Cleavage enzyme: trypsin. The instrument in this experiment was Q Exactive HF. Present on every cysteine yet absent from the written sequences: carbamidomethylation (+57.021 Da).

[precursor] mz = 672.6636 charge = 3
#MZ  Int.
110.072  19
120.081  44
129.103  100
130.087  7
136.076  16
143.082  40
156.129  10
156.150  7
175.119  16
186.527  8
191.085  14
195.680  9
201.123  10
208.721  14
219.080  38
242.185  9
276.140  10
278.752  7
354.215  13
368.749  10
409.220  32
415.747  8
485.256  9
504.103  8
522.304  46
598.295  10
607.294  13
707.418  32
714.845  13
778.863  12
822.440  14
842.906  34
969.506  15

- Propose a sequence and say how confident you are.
  SMIKEVDEDFDGKLSFR (prob. 0.99)

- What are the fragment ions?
    120.081 immonium F
  175.119 y1
  191.085 a2
  201.123 int. LS
  219.080 b2
  242.185 int. IK
  354.215 y6++
  409.220 y3
  485.256 y8++
  522.304 y4
  598.295 y10-H2O++
  607.294 y10++
  707.418 y6
  778.863 y13++
  822.440 y7
  842.906 y14++
  969.506 y8

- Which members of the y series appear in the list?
  y1, y3, y4, y6, y7, y8, y10, y13 and y14.

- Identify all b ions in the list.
  b2.

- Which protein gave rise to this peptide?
  EF-hand domain-containing protein D1 (EFHD1, Q9BUP0), residues 133 to 149.

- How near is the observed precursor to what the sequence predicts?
  Error +1.0 ppm vs. calculated m/z 672.6629.